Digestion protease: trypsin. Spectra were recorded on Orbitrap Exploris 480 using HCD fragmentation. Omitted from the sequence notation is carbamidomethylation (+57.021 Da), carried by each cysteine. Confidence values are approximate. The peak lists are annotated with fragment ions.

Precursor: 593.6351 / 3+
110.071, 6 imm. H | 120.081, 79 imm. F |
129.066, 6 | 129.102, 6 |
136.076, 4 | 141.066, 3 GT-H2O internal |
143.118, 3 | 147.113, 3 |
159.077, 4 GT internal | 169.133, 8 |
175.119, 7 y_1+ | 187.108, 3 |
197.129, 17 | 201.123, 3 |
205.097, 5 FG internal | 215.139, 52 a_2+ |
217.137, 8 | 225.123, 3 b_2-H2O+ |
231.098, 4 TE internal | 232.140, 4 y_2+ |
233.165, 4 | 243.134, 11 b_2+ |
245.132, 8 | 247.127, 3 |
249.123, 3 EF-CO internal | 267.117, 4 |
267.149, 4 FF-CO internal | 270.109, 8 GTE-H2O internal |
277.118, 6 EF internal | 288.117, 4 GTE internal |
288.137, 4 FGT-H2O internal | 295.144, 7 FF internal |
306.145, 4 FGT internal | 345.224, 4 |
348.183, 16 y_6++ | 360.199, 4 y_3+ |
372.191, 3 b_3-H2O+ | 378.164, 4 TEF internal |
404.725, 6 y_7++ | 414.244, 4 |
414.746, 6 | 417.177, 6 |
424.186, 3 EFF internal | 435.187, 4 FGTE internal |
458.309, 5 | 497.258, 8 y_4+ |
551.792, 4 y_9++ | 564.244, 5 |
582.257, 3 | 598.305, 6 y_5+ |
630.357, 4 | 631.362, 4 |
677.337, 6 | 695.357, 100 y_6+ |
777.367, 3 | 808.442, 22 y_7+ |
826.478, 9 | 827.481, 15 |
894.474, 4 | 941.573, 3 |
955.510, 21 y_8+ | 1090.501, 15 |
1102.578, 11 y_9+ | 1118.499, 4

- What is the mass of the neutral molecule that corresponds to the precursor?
  1777.883 Da, from (m/z − 1.00728) × 3.

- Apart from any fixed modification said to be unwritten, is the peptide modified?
  None to report.

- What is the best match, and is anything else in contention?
  1. EIFGTEFFLPTHQGR, probability 99%